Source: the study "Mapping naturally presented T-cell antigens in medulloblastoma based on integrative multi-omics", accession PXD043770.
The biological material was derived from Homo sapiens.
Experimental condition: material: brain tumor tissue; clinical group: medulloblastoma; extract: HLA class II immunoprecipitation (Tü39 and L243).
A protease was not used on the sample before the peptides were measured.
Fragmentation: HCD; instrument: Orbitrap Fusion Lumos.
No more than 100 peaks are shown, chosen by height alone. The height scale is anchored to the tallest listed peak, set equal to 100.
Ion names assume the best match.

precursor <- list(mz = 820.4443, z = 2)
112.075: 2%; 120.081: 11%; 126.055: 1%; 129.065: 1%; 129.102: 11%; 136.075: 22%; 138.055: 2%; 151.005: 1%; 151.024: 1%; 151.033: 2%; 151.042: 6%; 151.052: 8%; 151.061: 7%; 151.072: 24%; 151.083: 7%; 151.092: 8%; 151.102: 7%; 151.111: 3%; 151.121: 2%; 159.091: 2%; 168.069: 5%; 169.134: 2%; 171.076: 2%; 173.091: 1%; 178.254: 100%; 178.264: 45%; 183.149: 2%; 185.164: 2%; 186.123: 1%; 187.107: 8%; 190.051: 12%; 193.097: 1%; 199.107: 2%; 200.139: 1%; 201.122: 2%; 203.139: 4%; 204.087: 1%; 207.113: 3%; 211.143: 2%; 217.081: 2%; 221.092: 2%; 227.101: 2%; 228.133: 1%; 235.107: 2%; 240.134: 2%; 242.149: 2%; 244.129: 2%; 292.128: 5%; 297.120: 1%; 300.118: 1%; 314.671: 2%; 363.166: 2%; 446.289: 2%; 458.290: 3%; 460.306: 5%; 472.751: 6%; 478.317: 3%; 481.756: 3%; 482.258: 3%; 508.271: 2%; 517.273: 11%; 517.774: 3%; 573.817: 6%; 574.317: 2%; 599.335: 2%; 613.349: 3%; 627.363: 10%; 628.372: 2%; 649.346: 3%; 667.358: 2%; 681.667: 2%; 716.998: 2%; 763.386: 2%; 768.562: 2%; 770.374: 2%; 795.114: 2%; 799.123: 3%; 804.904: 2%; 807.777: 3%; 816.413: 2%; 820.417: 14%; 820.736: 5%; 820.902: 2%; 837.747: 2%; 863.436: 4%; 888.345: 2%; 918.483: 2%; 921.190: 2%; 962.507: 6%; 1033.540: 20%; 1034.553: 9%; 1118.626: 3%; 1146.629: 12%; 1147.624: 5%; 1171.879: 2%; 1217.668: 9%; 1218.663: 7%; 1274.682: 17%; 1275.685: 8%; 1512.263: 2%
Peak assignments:
203.139  y2
228.133  b2
599.335  b5
863.436  b7
962.507  b8
481.756  b8++
1033.540  b9
517.273  b9++
1146.629  b10
573.817  b10++
1217.668  b11
1274.682  b12
472.751  b8-H2O++
508.271  b9-H2O++
200.139  a2
1118.626  a10
242.149  IAG internal
292.128  AGY internal
363.166  AGYA internal
136.075  imm. Y
482.258  b8++ 13C
517.774  b9++ 13C
574.317  b10++ 13C
1034.553  b9 13C
1147.624  b10 13C
1218.663  b11 13C
1275.685  b12 13C
Potential peptides:
- NLQRSYTVAIAGYAL, 99%
Formula: C74H118N20O22; Calculated mass: 1638.8730 Da; Matched intensity: 31%; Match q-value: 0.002; Protein's organism: Homo sapiens